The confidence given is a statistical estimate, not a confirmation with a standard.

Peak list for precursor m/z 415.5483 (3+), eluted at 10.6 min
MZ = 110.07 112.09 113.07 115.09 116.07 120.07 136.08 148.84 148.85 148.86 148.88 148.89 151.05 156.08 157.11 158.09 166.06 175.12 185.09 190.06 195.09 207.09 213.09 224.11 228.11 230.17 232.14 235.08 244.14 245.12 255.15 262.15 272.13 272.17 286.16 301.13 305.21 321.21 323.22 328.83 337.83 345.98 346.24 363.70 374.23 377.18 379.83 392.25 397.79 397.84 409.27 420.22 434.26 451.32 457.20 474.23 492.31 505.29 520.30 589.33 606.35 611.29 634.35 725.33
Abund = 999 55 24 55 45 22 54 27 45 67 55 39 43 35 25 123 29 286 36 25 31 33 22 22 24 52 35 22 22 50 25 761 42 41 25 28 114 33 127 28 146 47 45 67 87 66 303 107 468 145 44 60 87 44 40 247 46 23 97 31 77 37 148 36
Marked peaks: 175.12 = y1 +R; 262.15 = y2 +S; 377.18 = y3 +D; 474.23 = y4 +P; 611.29 = y5 +H; 725.33 = y6 +N; 392.25 = b1 +(+304.21)-S; 520.30 = b2 +Q; 634.35 = b3 +N; 157.11 = y1-H2O; 158.09 = y1-NH3; 244.14 = y2-H2O; 245.12 = y2-NH3; 457.20 = y4-NH3; 492.31 = a2; 606.35 = a3; 185.09 = int. PD-CO; 213.09 = int. PD; 110.07 = imm(H); 112.09 = imm(R-NH3); 305.21 = tag ion
Assignment: (+304.21)-SQNHPDSR - confident, 99%
Chemical formula: C44[13C]7H82N16[15N]2O18 | Mass error: +0.1 ppm | Explained intensity: 55% | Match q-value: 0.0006 | Source protein: DNA mismatch repair protein Msh6 (Msh6, P54276) | Taxon: Mus musculus | Order taken from the database: none

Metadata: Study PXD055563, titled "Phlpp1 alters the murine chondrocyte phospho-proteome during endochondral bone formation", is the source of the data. Species: Mus musculus. The sample: material: chondrocytes; extract: total protein (unenriched); fraction: 12. Digested with trypsin. Mass spectrometer: Orbitrap Fusion Lumos.